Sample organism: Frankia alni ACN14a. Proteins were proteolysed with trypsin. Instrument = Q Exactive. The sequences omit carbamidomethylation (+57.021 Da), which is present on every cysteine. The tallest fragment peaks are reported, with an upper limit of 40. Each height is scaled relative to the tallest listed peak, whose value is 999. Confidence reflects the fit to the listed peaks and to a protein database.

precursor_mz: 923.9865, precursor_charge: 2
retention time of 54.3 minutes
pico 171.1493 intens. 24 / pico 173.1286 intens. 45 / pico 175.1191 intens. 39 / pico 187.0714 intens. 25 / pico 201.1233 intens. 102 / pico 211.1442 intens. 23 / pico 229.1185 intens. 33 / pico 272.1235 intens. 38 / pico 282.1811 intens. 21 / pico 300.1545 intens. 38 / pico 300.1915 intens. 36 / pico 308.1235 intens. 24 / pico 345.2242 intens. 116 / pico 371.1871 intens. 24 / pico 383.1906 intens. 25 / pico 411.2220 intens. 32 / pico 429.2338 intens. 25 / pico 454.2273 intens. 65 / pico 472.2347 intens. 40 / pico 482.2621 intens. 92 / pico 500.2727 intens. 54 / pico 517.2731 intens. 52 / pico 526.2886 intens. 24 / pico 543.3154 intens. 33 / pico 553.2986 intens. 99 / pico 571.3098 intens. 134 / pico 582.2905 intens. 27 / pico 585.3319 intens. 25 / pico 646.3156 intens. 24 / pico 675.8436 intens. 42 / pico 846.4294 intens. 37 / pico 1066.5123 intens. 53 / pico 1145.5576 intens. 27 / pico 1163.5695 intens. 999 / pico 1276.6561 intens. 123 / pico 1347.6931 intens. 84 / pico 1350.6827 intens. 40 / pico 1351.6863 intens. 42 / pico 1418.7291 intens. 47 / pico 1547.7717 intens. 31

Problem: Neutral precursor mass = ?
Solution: First m/z − 1.00728, then × 2: 1845.958 Da.

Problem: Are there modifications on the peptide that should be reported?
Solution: No modification to report.

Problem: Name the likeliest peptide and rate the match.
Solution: SLVEAALPGYTVEGDLGR [very likely, 90%]

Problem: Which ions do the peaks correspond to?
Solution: 173.13 [a2], 175.12 [y1], 187.07 [int. EG], 201.12 [b2], 211.14 [int. LP], 229.12 [int. VE], 272.12 [int. EAA], 282.18 [b3-H2O], 300.15 [int. VEA], 300.19 [b3], 345.22 [y3], 411.22 [b4-H2O], 429.23 [b4], 482.26 [b5-H2O], 500.27 [b5], 517.27 [y5], 543.32 [a6], 553.30 [b6-H2O], 571.31 [b6], 582.29 [y11++], 646.32 [y6], 846.43 [y8], 1066.51 [y10], 1145.56 [y11-H2O], 1163.57 [y11], 1276.66 [y12], 1347.69 [y13], 1418.73 [y14], 1547.77 [y15]

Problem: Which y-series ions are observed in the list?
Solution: y1, y3, y5, y6, y8, y10, y11, y12, y13, y14 and y15.

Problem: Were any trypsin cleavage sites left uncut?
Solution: No missed cleavages.

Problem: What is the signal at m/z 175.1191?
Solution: You are looking at y1 at m/z 175.1191, which corresponds to the last residue (R), charge 1+.

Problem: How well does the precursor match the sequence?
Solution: We calculate m/z 923.9809, so the error is +6.1 ppm.